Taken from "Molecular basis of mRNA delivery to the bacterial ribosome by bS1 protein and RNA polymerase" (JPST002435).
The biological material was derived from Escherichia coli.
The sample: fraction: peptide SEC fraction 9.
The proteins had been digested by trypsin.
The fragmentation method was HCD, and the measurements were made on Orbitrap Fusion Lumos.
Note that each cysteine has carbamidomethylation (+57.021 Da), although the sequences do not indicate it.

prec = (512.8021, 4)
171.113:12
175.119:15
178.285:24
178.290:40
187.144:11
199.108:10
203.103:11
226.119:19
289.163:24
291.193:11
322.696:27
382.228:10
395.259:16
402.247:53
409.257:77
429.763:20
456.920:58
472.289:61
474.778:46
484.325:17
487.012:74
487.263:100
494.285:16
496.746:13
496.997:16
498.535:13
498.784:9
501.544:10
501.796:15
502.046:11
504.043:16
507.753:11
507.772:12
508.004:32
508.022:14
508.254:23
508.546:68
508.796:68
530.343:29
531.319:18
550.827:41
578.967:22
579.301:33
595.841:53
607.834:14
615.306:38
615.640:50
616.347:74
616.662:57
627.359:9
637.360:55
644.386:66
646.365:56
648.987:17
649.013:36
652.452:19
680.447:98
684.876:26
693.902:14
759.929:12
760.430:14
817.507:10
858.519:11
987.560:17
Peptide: TIRIPVHMIETINKLNR, high
PTMs: none
Theoretical neutral mass: 2047.1724 Da
Precursor error: +3.3 ppm
Intensity explained: 58%
Backbone bonds with an ion: 13 of 16
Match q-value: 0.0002
Source protein: RNA polymerase sigma factor RpoD (rpoD, P00579)
Location: 449-465
Species: Escherichia coli
Observed mass: 2047.179 Da
Order taken from the database: T1-I4
Ions assigned: 175.119 = y1+ | 289.163 = y2+ | 402.247 = y3+ | 530.343 = y4+ | 644.386 = y5+ | 322.696 = y5++ | 858.519 = y7+ | 429.763 = y7++ | 987.560 = y8+ | 494.285 = y8++ | 550.827 = y9++ | 616.347 = y10++ | 684.876 = y11++ | 456.920 = y11+++ | 484.325 = b4+ | 291.193 = b5++ | 680.447 = b6+ | 817.507 = b7+ | 409.257 = b7++ | 474.778 = b8++ | 531.319 = b9++ | 595.841 = b10++ | 646.365 = b11++ | 759.929 = b13++ | 627.359 = y5-NH3+ | 607.834 = y10-NH3++ | 637.360 = b11-H2O++ | 693.902 = b12-H2O++ | 187.144 = a2+ | 652.452 = a6+ | 508.546 = p-NH3++++ | 508.796 = p-NH3++++ isotope | 760.430 = b13++ isotope